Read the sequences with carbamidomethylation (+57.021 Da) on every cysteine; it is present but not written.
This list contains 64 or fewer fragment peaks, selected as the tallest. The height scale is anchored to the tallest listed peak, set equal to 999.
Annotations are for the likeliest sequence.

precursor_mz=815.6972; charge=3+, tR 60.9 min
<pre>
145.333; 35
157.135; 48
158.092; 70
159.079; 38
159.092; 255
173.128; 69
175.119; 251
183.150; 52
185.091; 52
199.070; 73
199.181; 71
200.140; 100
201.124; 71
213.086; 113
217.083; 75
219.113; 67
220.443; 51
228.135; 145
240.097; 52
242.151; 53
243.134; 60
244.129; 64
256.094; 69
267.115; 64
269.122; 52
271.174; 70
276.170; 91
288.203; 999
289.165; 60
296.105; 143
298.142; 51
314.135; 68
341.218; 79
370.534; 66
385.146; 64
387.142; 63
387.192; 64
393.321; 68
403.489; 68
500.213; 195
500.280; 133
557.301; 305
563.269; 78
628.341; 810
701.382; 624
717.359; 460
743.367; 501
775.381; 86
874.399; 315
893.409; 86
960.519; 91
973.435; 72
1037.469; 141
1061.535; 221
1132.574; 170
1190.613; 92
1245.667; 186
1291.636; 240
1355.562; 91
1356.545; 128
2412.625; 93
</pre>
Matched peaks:
175.119	y1
288.203	y2
500.280	y4
557.301	y5
628.341	y6
743.367	y7
874.399	y8
1037.469	y9
1355.562	y12
276.170	b2
775.381	b6
158.092	y1-17
271.174	y2-17
973.435	b8-18
173.128	internal TV-28
185.091	internal DP-28
199.070	internal DT-18
201.124	internal TV
213.086	internal DP
217.083	internal DT
244.129	internal KD
314.135	internal DPT
500.213	internal DPTW
159.092	imm W
Best hit: FKDPTWDTVSACYMDAGPDLR (prob. 99%)
Mods: only the fixed ones
Calculated monoisotopic mass: 2444.0777 Da
Intensity explained: 54%
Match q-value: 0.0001
Protein match: Phospholipase (MMYC01_206256, A0A175VY89)
Observed mass: 2444.070 Da
Order taken from the database: F1-K2, D3-W6, D7-V9, S10-C12, P18-D19

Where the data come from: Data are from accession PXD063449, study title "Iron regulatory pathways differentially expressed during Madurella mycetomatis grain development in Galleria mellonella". Sample organism: Madurella mycetomatis. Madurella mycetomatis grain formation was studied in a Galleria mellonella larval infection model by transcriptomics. Proteolytic enzyme: trypsin. Data were collected with HCD fragmentation on Q Exactive.